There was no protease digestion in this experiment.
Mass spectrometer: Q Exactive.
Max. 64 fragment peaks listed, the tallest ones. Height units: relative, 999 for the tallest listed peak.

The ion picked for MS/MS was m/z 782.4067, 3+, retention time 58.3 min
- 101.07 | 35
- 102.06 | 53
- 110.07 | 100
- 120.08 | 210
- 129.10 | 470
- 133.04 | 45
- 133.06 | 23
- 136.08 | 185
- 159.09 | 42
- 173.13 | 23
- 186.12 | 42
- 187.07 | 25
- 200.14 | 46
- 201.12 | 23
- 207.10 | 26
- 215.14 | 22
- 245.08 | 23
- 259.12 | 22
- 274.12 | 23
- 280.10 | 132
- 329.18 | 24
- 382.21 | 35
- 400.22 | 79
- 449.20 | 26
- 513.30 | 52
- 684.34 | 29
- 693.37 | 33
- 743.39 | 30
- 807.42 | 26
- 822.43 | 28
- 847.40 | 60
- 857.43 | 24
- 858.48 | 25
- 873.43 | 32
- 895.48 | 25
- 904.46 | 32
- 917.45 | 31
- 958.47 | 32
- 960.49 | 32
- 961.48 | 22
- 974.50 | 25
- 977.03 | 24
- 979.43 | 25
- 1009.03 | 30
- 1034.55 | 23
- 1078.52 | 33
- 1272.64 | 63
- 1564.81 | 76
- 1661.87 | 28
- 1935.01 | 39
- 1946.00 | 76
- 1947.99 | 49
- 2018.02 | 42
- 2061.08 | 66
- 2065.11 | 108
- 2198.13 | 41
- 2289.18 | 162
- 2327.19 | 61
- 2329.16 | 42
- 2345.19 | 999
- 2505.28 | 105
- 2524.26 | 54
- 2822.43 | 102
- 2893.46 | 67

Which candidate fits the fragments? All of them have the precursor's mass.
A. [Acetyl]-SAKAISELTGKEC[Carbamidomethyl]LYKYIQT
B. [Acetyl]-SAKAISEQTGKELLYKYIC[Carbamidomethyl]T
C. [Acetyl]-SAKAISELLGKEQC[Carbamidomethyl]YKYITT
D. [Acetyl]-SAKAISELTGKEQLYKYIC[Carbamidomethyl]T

Choose B, [Acetyl]-SAKAISEQTGKELLYKYIC[Carbamidomethyl]T.

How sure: firm
Fragment assignments:
102.06: a1
133.04: imm(C(cam))
136.08: imm(Y)
280.10: y2
329.18: b3
382.21: b4-H2O
400.22: b4
513.30: b5
684.34: y5
693.37: b13^2
822.43: b15-H2O^2
847.40: y6
857.43: b8
873.43: y14^2
895.48: b16^2
958.47: b9
960.49: y7
977.03: b17^2
1009.03: y17^2
1272.64: b12
1661.87: b15
1935.01: b17-H2O
1946.00: y16
2198.13: y19-H2O
2345.19: p